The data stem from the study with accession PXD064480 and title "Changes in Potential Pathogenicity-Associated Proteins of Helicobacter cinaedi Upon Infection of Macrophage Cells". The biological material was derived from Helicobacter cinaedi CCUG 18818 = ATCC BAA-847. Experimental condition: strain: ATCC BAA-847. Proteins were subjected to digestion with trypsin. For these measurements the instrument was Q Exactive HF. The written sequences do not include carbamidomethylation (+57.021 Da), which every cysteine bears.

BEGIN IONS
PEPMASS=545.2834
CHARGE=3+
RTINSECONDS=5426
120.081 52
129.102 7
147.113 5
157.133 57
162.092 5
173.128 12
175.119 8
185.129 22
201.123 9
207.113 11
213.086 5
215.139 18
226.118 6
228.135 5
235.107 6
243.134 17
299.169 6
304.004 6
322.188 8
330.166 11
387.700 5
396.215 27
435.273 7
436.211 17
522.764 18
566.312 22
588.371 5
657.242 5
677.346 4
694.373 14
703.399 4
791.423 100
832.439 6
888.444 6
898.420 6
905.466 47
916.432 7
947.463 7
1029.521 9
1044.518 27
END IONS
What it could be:
- FSIEIPDEDAEKIK, probability 0.99
Theoretical neutral mass: 1632.8247 Da
Mass error: +2.3 ppm
Backbone bonds with an ion: 7 of 13
Source protein: Acyl carrier protein (acpP, A0ABN0BBZ6)
Organism: Helicobacter cinaedi
Neutral mass: 1632.828 Da
Explained peaks: 147.11 -> y1; 588.37 -> y5; 703.40 -> y6; 832.44 -> y7; 947.46 -> y8; 1044.52 -> y9; 522.76 -> y9++; 235.11 -> b2; 129.10 -> y1-H2O; 207.11 -> a2; 330.17 -> int. SIE; 120.08 -> immonium F